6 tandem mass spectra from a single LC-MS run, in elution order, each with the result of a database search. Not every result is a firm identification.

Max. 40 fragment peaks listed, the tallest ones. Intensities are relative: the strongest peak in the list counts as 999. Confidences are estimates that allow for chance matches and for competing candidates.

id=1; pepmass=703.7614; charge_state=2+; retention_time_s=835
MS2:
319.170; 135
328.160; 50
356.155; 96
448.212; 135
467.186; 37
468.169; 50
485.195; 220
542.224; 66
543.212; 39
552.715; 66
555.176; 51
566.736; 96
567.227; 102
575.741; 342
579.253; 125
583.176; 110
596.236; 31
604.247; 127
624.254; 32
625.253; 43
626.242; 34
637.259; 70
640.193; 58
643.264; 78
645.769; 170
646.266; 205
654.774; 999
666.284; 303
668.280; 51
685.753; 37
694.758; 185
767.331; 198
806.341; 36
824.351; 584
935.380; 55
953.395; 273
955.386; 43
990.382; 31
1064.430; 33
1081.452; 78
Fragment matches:
y3 319.170
y4 448.212
y5 579.253
y6 666.284
y7 767.331
y8 824.351
y9 953.395
y10 1081.452
b5 583.176
b6 640.193
y8-H2O 806.341
y9-H2O 935.380
y10-NH3 1064.430
y11-H3PO4^2+ 575.741
y12-H3PO4^2+ 604.247
b4-H3PO4 356.155
b5-H3PO4 485.195
b7-H3PO4 643.264
b10-H3PO4 990.382
a5 555.176
parent-H3PO4^2+ 654.774
parent-H2O^2+ 694.758
Proposed sequence: TGS(+79.97)QEGTSMEGSR (probable, 85%); or T(+79.97)GSQEGTSMEGSR (outside chance, 15%)

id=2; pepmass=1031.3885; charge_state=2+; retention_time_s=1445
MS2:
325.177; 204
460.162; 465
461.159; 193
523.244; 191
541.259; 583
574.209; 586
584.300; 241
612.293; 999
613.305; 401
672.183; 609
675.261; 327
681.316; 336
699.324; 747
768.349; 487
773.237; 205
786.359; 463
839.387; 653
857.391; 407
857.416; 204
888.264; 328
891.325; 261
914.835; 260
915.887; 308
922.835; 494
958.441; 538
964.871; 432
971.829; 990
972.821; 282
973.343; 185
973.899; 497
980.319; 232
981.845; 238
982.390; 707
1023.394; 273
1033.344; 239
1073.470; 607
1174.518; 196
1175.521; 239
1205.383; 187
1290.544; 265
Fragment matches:
y5 672.183
y6 773.237
y7 888.264
y10 1205.383
b5 541.259
b6 612.293
b7 699.324
b8 786.359
b9 857.391
b10 958.441
b11 1073.470
b12 1174.518
y4-H3PO4 460.162
y5-H3PO4 574.209
y6-H3PO4 675.261
y8-H3PO4 891.325
b5-H2O 523.244
b7-H2O 681.316
b8-H2O 768.349
b9-H2O 839.387
a6 584.300
parent-H3PO4^2+ 982.390
b12 isotope 1175.521
Proposed sequence: SPVQEASSATDTDTNS(+79.97)QED (secure, 98%)

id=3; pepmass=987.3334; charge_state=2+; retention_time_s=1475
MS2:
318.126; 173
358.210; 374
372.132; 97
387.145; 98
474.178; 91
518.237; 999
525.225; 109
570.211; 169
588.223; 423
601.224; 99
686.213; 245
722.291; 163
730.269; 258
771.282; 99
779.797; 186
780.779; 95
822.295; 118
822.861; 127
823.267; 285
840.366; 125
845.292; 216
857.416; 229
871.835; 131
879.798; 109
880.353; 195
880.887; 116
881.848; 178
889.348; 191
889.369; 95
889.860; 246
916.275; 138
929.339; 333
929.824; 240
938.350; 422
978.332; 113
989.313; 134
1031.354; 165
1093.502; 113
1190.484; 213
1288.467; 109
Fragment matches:
y3 358.210
y4 518.237
y7 857.416
y10 1288.467
b3 318.126
b6 686.213
y10-H3PO4 1190.484
y13-H3PO4^2+ 779.797
b4-H2O 387.145
b5-H3PO4 474.178
b6-H3PO4 588.223
parent-H3PO4^2+ 938.350
parent-H2O^2+ 978.332
internal-C(+57.02)PN 372.132
Proposed sequence: SETSS(+79.97)NPS(+79.97)S(+79.97)PEIC(+57.02)PNK (uncertain, 60%); or SETS(+79.97)SNPS(+79.97)S(+79.97)PEIC(+57.02)PNK (outside chance, 20%); or S(+79.97)ETSSNPS(+79.97)S(+79.97)PEIC(+57.02)PNK (outside chance, 5%)

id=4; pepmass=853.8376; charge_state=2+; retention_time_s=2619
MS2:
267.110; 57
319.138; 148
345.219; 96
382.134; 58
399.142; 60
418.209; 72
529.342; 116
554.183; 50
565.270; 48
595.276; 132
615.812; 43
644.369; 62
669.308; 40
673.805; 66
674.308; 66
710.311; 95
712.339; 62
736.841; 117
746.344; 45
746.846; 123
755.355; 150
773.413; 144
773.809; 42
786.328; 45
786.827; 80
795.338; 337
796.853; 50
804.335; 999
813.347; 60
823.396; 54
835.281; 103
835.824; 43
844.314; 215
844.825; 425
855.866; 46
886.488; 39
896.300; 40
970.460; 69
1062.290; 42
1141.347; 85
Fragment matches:
y3 345.219
y5 529.342
y6 644.369
y7 773.413
y8 886.488
b3 399.142
b8 1062.290
y12-H3PO4^2+ 673.805
b7-H3PO4 835.281
parent-H3PO4^2+ 804.335
parent-H2O^2+ 844.314
parent-NH3^2+ 844.825
y12-H3PO4^2+ isotope 674.308
Proposed sequence: C(+57.02)THS(+79.97)S(+79.97)SIEDLALGR selected as M+1 (uncertain, 45%); or C(+57.02)THS(+79.97)SS(+79.97)IEDLALGR selected as M+1 (outside chance, 25%); or C(+57.02)THSS(+79.97)S(+79.97)IEDLALGR selected as M+1 (outside chance, 20%)

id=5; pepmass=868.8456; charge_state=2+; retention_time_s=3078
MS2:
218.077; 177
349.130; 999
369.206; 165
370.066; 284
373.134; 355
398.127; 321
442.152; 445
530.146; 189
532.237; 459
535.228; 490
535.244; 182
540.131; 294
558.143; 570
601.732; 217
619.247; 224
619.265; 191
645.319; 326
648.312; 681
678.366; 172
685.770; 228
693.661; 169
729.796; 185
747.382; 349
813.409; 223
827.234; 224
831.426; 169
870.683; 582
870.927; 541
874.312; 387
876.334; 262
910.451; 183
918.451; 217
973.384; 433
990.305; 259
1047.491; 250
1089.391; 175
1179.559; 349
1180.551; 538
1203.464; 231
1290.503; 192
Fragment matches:
y3 349.130
y5 535.228
y6 648.312
y7 747.382
y8 910.451
y11 1179.559
b3 370.066
b5 558.143
b8 827.234
b9 990.305
b10 1089.391
b4-H3PO4 373.134
b5-H2O 540.131
a5 530.146
internal-PGDYV 532.237
internal-PGDYVL 645.319
Proposed sequence: DSS(+79.97)TSPGDYVLSVSEN (uncertain, 55%); or DS(+79.97)STSPGDYVLSVSEN (outside chance, 20%); or DSSTS(+79.97)PGDYVLSVSEN (outside chance, 20%)

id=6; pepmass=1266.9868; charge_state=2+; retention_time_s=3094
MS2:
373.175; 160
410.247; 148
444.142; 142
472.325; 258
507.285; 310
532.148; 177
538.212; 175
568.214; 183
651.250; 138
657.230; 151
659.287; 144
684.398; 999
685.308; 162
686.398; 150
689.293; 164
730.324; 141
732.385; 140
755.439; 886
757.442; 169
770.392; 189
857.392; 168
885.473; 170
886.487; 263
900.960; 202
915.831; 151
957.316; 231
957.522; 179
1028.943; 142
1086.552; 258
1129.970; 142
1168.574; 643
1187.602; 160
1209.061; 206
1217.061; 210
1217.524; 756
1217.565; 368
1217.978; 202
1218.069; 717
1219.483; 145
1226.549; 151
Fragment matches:
y4 472.325
y6 684.398
y7 755.439
y8 886.487
y9 957.522
y10 1086.552
y11 1187.602
b5 532.148
Proposed sequence: GDDEDAC(+57.02)SDT(+79.97)EATEAMAPDILAR (uncertain, 55%); or GDDEDAC(+57.02)S(+79.97)DTEATEAMAPDILAR (outside chance, 30%)

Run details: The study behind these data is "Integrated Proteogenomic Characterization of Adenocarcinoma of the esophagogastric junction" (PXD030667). Sample organism: Homo sapiens. The sample was digested using trypsin. MS/MS acquired on autoflex.